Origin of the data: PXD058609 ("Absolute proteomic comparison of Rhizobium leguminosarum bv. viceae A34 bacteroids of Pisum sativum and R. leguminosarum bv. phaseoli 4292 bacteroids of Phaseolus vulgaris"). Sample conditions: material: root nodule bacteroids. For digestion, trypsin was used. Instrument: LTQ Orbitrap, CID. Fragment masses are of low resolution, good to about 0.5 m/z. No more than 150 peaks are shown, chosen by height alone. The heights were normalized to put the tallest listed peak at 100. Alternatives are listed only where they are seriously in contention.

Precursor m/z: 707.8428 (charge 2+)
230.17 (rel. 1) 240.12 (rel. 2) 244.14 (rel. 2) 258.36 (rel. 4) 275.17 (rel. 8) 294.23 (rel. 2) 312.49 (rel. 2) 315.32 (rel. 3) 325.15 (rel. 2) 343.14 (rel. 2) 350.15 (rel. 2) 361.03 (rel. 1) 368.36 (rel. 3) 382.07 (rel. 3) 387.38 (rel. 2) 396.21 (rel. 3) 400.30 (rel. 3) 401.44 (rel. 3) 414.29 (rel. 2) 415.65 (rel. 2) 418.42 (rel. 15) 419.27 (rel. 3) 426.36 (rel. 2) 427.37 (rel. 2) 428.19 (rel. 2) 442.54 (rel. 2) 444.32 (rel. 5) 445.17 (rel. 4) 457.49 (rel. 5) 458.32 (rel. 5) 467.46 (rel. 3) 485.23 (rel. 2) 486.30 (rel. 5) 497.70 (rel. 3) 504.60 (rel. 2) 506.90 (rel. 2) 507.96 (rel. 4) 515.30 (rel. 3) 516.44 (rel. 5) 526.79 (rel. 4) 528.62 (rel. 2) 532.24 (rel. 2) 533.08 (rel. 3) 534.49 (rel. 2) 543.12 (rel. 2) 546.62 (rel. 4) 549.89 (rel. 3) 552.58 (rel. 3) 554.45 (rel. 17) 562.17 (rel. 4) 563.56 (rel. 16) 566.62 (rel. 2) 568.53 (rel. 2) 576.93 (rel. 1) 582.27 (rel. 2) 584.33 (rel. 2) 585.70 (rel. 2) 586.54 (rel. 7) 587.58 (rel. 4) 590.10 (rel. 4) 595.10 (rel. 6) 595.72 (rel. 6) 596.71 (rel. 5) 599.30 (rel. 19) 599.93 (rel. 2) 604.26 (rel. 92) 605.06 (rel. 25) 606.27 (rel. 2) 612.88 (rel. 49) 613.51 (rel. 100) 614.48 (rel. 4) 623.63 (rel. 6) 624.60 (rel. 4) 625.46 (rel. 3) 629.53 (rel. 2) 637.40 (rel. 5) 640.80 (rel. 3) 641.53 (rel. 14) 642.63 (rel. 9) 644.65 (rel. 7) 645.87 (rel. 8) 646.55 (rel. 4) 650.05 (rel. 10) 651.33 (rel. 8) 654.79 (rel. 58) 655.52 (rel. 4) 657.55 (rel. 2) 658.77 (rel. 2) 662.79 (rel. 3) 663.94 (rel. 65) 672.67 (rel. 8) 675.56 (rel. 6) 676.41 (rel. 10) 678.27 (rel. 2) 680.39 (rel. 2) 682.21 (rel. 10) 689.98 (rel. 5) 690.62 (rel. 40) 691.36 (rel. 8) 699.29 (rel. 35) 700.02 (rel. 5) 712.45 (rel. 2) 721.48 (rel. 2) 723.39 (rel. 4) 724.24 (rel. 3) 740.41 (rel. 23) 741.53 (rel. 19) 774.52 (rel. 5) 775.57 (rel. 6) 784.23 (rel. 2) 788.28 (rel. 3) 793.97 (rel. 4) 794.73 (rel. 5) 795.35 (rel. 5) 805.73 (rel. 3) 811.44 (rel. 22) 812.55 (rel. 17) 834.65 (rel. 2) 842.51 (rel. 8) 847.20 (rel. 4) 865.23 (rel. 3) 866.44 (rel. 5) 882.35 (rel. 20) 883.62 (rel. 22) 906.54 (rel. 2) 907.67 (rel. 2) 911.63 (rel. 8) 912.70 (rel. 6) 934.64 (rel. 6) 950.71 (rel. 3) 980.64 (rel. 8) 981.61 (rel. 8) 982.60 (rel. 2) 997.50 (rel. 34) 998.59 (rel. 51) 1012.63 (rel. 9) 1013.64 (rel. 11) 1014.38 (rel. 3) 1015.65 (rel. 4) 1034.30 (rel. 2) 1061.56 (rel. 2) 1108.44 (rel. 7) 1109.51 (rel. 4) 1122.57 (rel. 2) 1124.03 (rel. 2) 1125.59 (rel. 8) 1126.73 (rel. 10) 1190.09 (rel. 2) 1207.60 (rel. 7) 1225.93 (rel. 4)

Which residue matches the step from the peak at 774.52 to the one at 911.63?
Taking the difference yields 137.11, in agreement with histidine (H), residue mass 137.06.

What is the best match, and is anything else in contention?
NC[Carbamidomethyl]QTHVAADKVTA (0.99)

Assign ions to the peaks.
  418.42 y4
  604.26 y6
  774.52 y8
  911.63 y9
  1012.63 y10
  275.17 b2
  641.53 b5
  740.41 b6
  811.44 b7
  882.35 b8
  997.50 b9
  1125.59 b10
  563.56 b10^2
  612.88 b11^2
  400.30 y4-H2O
  486.30 b4-H2O
  723.39 b6-NH3
  1207.60 b11-NH3
  699.29 parent-H2O^2
  419.27 y4 M+1
  912.70 y9 M+1